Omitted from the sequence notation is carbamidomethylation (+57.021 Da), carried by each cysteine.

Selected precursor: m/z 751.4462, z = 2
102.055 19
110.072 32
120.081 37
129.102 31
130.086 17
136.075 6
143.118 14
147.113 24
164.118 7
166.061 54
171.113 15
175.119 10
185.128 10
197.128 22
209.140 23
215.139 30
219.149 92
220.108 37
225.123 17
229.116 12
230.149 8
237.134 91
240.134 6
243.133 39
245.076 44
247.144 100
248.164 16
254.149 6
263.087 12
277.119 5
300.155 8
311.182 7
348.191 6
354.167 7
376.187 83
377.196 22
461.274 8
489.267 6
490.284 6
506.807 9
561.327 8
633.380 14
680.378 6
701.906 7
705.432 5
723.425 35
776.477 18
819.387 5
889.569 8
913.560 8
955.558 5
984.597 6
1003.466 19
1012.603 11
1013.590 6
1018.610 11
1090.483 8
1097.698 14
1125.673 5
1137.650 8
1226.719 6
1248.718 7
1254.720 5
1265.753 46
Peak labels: no ion series assigned
Proposed peptides: unknown

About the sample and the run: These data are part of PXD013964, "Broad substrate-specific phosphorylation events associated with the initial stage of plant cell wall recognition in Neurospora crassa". The sample originates from Neurospora crassa. Sample details: strain: FGSC 2489; genotype: wild type; medium: Vogel's salts, pre-grown on 2% sucrose; treatment: glucomannodextrins; dose: 2 mM; time: 2 minute. Digestion of the proteins employed trypsin. Instrument | Q Exactive.